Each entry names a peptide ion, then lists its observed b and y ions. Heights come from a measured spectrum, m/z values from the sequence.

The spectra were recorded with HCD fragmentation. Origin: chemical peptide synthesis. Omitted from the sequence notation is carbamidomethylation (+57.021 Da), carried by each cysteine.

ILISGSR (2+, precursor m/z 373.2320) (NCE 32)
```
175.119=12 [y1]
227.175=22 [b2]
262.151=1 [y2]
319.172=7 [y3]
406.204=52 [y4]
519.289=100 [y5]
632.373=31 [y6]
```

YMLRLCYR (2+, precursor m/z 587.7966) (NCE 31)
```
175.119=81 [y1]
295.111=79 [b2]
338.182=19 [y2]
384.203=14 [y5(2+)]
440.745=16 [y6(2+)]
498.213=30 [y3]
506.265=7 [y7(2+)]
564.296=35 [b4]
611.297=100 [y4]
677.380=14 [b5]
837.411=47 [b6]
1000.474=37 [b7]
```

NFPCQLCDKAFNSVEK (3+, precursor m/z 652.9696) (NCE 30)
```
147.113=8 [y1]
262.119=12 [b2]
276.155=7 [y2]
375.224=1 [y3]
462.256=3 [y4]
576.299=1 [y5]
655.824=2 [y11(2+)]
719.853=7 [y12(2+)]
723.367=5 [y6]
794.404=7 [y7]
799.869=19 [y13(2+)]
848.395=100 [y14(2+)]
1037.526=1 [y9]
1197.557=4 [y10]
1310.641=1 [y11]
```

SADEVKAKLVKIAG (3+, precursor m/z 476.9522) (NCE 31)
```
147.076=10 [y2]
159.076=45 [b2]
260.160=5 [y3]
274.103=7 [b3]
300.708=3 [y6(2+)]
388.255=9 [y4]
403.146=3 [b4]
464.321=10 [y9(2+)]
487.324=9 [y5]
513.855=16 [y10(2+)]
578.377=12 [y11(2+)]
585.348=5 [b11(2+)]
600.408=6 [y6]
635.890=100 [y12(2+)]
641.890=3 [b12(2+)]
671.409=23 [y13(2+)]
701.346=2 [b7]
728.503=4 [y7]
799.540=7 [y8]
829.441=2 [b8]
927.635=4 [y9]
```

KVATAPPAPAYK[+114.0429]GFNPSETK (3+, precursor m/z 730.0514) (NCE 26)
```
147.113=4 [y1]
228.171=7 [b2]
248.160=16 [y2]
284.676=6 [b6(2+)]
299.208=4 [b3]
333.203=4 [b7(2+)]
368.721=3 [b8(2+)]
377.203=3 [y3]
400.255=4 [b4]
417.248=7 [b9(2+)]
452.766=4 [b10(2+)]
464.235=2 [y4]
471.293=41 [b5]
534.298=2 [b11(2+)]
561.288=45 [y5]
568.345=8 [b6]
642.815=24 [y10(2+)]
655.367=19 [b12(2+)]
665.398=1 [b7]
675.331=15 [y6]
683.878=3 [b13(2+)]
726.859=66 [y12(2+)]
736.435=60 [b8]
757.412=3 [b14(2+)]
762.378=1 [y13(2+)]
810.904=7 [y14(2+)]
814.433=9 [b15(2+)]
822.399=12 [y7]
859.431=100 [y15(2+)]
879.421=78 [y8]
894.949=11 [y16(2+)]
904.525=24 [b10]
945.473=5 [y17(2+)]
970.997=4 [b18(2+)]
980.992=25 [y18(2+)]
1021.521=2 [b19(2+)]
1030.526=8 [y19(2+)]
1067.588=13 [b11]
1121.559=16 [y9]
1284.622=8 [y10]
1355.659=4 [y11]
1452.712=8 [y12]
1620.802=2 [y14]
```

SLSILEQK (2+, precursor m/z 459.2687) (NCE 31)
```
147.113=10 [y1]
201.123=53 [b2]
259.153=2 [y4(2+)]
275.171=25 [y2]
288.155=8 [b3]
404.214=14 [y3]
517.298=43 [y4]
630.382=14 [y5]
717.414=100 [y6]
830.498=1 [y7]
```

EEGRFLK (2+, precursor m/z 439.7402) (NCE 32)
```
147.113=100 [y1]
259.092=9 [b2]
260.197=13 [y2]
310.698=17 [y5(2+)]
375.219=21 [y6(2+)]
407.265=9 [y3]
472.215=26 [b4]
619.283=37 [b5]
620.388=100 [y5]
732.367=63 [b6]
749.430=47 [y6]
```